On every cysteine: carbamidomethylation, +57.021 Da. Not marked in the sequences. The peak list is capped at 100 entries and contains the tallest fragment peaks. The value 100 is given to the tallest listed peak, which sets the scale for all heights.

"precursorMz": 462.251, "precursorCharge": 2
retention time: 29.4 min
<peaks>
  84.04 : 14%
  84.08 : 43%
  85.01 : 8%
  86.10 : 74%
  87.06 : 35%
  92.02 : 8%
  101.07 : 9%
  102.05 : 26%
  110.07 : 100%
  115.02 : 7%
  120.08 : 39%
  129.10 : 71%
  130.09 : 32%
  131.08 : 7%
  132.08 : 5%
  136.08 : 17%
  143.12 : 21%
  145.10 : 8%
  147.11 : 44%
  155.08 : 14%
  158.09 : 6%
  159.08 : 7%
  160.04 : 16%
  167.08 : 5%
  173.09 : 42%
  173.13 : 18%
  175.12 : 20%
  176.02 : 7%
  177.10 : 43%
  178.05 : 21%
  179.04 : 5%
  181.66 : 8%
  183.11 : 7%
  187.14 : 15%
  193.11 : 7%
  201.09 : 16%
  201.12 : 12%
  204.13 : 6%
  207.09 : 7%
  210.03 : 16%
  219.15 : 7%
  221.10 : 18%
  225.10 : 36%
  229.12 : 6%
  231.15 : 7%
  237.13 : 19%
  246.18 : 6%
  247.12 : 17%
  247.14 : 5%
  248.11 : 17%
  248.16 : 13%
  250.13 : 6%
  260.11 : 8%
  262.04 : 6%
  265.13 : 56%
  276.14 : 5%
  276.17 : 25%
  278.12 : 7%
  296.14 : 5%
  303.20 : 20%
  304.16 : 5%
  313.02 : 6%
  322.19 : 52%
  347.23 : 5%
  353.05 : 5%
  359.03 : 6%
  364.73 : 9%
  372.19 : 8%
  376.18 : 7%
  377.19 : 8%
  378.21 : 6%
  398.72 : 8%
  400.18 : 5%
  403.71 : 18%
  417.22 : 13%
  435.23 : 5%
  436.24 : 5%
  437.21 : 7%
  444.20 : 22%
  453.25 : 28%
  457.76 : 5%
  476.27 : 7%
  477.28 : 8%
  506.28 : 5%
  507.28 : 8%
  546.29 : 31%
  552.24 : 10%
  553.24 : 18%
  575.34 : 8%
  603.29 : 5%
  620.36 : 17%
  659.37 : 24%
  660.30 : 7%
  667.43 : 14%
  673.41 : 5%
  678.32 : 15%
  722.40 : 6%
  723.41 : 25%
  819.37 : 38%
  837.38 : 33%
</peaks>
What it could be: {"(fo)-VHIGADGVK": "strong"}
PTMs: formylation on the N-terminus; Formula: C40H66N12O13; Monoisotopic mass: 922.4872 Da; Bonds covered: 8 of 8; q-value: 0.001; Observed mass: 922.487 Da; Residues the ladder does not order: none
Fragment ions: 147.11 is y1; 246.18 is y2; 303.20 is y3; 546.29 is y6; 659.37 is y7; 398.72 is y8++; 265.13 is b2; 378.21 is b3; 435.23 is b4; 506.28 is b5; 678.32 is b7; 129.10 is y1-H2O; 130.09 is y1-NH3; 247.12 is b2-H2O; 603.29 is b6-H2O; 660.30 is b7-H2O; 237.13 is a2; 453.25 is precursor-H2O++; 84.08 is imm. K-NH3; 86.10 is imm. L/I; 110.07 is imm. H

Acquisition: The biological source of the sample is Mus musculus. Conditions of this sample: material: keratinocytes; genotype: Cre-inducible TurboID-MAP3K1 transgenic. The proteins had been digested by trypsin. Setup: Orbitrap Eclipse, HCD.